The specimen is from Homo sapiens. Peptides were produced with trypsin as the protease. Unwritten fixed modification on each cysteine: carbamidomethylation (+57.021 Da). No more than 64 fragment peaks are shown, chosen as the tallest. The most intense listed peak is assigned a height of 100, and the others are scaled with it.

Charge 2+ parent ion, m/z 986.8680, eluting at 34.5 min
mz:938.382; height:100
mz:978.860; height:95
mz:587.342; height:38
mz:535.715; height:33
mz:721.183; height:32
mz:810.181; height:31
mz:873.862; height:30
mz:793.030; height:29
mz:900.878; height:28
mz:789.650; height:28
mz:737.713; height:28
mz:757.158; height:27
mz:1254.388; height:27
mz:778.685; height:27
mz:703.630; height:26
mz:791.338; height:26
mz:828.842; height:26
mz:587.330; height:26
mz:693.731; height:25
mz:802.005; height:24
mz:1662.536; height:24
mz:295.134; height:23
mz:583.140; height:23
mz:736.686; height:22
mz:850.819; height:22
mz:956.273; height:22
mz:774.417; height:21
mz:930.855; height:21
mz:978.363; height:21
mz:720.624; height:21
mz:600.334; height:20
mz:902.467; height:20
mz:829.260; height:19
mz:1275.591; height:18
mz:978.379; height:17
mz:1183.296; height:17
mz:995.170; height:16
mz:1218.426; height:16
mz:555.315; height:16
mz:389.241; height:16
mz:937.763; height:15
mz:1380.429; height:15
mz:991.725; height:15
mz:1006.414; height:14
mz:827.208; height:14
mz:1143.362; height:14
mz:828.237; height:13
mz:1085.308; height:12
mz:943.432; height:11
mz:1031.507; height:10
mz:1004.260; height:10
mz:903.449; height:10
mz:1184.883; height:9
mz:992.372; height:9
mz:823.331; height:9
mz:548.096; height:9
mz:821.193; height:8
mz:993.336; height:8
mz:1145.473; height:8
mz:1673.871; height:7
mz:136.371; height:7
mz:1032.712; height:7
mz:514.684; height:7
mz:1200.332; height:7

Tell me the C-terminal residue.
K (lysine).

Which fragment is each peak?
389.241 (y3 +LEK), 587.342 (y5 +PT), 902.467 (y7 +EW), 1031.507 (y8 +E), 1275.591 (y10 +ED), 583.140 (b5), 827.208 (b7 +DE), 1200.332 (b10 +DEE), 873.862 (y15-H3PO4^2), 810.181 (b7-NH3), 1183.296 (b10-NH3), 978.363 (parent-NH3^2)

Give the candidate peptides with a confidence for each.
QDGS(ph)DDEDEEWPTLEK
How sure: 99%

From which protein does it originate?
Bystin (BYSL, Q13895), residues 95 to 110.

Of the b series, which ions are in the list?
b5, b7 and b10.

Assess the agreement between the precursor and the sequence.
The calculated value is m/z 986.8702, and the resulting error is -2.3 ppm.